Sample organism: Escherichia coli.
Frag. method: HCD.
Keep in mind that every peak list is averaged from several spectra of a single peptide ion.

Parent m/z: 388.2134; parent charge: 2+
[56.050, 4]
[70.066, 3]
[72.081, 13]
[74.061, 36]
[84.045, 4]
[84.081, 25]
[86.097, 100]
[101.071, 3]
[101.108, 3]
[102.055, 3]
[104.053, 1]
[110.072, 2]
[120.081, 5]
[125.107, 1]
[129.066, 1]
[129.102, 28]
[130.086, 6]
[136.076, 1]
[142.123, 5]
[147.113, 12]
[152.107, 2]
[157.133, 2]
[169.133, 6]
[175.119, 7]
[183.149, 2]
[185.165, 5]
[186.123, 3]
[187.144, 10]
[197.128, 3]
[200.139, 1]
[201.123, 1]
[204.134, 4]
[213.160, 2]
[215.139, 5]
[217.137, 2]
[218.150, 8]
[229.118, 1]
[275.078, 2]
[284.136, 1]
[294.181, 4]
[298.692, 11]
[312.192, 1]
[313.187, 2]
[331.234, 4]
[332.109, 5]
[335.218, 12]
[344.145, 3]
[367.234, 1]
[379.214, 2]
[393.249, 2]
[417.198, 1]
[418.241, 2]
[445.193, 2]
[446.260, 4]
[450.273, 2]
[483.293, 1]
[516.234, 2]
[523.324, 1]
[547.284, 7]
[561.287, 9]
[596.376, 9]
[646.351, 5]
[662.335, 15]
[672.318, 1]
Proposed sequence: LTDDLAK
Reliability: 99%
Alternative assignments: -
Mods: none; Calculated mass: 774.4123 Da; Intensity explained: 66%; Source protein: Protein YhgF (yhgF, P46837); Protein's organism: Escherichia coli; Order not shown by the fragments: none
Annotation: Imm-T = 74.061, Imm-K-NH3 = 84.081, Imm-L/I = 86.097, Imm-K = 101.108, y1-H2O = 129.102, y1-NH3 = 130.086, y1 = 147.113, a2 = 187.144, b2-H2O = 197.128, y2-H2O = 200.139, y2-NH3 = 201.123, b2 = 215.139, y2 = 218.150, int(DL) = 229.118, y3 = 331.234, int(TDD) = 332.109, int(DDL) = 344.145, a4 = 417.198, b4 = 445.193, y4 = 446.260, y5 = 561.287, y6 = 662.335